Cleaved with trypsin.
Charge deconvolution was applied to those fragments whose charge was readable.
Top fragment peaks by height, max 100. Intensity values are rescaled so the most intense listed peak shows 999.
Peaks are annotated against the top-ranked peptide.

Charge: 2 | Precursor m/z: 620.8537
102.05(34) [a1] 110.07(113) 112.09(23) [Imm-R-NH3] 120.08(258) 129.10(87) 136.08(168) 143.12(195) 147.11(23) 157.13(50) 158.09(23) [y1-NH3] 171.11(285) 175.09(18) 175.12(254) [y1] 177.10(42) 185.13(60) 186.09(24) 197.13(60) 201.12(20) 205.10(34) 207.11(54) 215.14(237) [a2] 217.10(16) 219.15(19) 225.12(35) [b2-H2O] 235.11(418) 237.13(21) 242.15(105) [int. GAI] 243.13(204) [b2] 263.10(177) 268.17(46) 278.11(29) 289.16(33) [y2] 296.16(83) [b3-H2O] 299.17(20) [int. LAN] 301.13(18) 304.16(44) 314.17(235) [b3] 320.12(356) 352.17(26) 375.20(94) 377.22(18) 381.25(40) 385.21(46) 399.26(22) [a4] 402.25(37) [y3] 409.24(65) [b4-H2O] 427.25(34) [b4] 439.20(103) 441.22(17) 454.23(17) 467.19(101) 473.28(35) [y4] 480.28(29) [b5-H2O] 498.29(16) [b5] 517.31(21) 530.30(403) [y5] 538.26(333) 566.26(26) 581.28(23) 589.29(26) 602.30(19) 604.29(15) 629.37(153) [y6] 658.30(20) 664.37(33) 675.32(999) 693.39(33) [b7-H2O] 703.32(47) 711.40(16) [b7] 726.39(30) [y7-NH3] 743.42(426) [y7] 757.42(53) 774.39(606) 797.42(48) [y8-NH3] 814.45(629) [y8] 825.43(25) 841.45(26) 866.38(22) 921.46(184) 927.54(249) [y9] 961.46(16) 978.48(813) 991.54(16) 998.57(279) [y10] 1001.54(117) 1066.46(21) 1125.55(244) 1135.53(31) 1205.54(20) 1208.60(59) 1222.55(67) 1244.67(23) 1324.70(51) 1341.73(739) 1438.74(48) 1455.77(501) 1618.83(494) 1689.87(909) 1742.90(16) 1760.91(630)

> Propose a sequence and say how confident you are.
ELALANVGAINR (confidence 99%)